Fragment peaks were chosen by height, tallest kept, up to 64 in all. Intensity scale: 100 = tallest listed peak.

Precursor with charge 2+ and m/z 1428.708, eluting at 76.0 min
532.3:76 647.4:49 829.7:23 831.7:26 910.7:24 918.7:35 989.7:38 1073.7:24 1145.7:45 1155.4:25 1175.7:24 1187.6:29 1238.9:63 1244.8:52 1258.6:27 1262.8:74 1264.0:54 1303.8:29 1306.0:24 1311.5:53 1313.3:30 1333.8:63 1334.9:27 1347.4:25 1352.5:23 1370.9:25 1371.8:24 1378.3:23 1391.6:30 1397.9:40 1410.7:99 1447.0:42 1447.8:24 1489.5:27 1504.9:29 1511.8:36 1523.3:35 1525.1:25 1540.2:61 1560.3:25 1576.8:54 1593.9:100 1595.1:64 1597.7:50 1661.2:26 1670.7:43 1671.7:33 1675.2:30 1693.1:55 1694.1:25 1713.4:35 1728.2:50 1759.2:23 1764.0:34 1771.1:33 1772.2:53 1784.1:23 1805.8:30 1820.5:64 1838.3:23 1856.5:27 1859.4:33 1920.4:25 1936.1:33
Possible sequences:
- YATAEEVAN[Deamidated]TIVFLASDAASAIN[Deamidated]GTAQR - 70%
- YATAEEVANTIVFLASDAASAIN[Deamidated]GTAQR with an M+1 precursor - 10%
Protein: Uncharacterized oxidoreductase YvrD (yvrD, O34782)
Residues: 227-254
Species: Bacillus subtilis
Neutral mass: 2855.401 Da
Identified fragments (best match):
  532.3 y5
  647.4 y6
  831.7 y8
  918.7 y9
  989.7 y10
  1175.7 y12
  1262.8 y13
  1264.0 y13 M+1
  1333.8 y14
  1334.9 y14 M+1
  1347.4 y27++
  1410.7 b13
  1447.0 y15
  1447.8 y15 M+1
  1593.9 y16
  1595.1 y16 M+1
  1693.1 y17
  1694.1 y17 M+1

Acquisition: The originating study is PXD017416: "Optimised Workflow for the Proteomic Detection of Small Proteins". Sample: Bacillus subtilis subsp. subtilis str. 168. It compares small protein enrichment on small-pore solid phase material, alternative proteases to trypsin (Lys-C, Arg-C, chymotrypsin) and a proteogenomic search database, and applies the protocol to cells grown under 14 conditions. Sample conditions: strain: 168 trp+; material: cells (intracellular proteins); extract: Arg-C digest; method: LTQ Orbitrap Elite, CID. The sample was digested using trypsin. The spectra were recorded with CID fragmentation. Low-resolution MS/MS; allow 0.5 m/z on fragment masses.